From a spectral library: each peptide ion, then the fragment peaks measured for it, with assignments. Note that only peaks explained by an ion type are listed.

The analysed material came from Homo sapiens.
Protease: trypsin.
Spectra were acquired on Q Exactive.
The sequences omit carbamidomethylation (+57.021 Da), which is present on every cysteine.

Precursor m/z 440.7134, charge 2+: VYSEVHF
1) 235.143;76 "a2"
2) 263.138;11 "b2"
3) 285.133;12 "y2-H2O"
4) 303.144;100 "y2"
5) 380.144;3 "YSE internal"
6) 402.212;18 "y3"
7) 453.208;33 "SEVH internal"
8) 479.214;3 "b4"
9) 531.253;3 "y4"
10) 600.274;5 "y5-H2O"
11) 618.285;88 "y5"
12) 763.338;10 "y6-H2O"
13) 781.348;45 "y6"
Match confidence: 0.99

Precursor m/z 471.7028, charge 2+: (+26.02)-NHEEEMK
1) 141.065;8 "b1"
2) 147.112;67 "y1"
3) 250.129;24 "a2"
4) 260.142;9 "y2-H2O"
5) 261.097;12 "b2-NH3"
6) 278.124;24 "b2"
7) 278.152;100 "y2"
8) 388.134;9 "EEE internal"
9) 389.185;5 "y3-H2O"
10) 390.140;13 "b3-NH3"
11) 407.163;29 "b3"
12) 518.226;5 "y4-H2O"
13) 519.180;19 "b4-NH3"
14) 525.196;9 "HEEE internal"
15) 648.224;51 "b5-NH3"
16) 796.290;6 "b6"
17) 802.338;50 "y6"
18) 942.393;92 "prec"
Match confidence: 0.90

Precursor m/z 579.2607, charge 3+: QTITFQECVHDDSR
1) 175.119;54 "y1"
2) 212.102;30 "b2-H2O"
3) 262.150;100 "y2"
4) 377.174;14 "y3"
5) 492.208;13 "y4"
6) 573.305;95 "b5-H2O"
7) 629.260;82 "y5"
8) 710.332;12 "y6-H2O"
9) 728.338;26 "y6"
10) 1017.399;42 "y8"
11) 1127.434;42 "y9-H2O"
12) 1393.573;29 "y11"
Match confidence: 0.99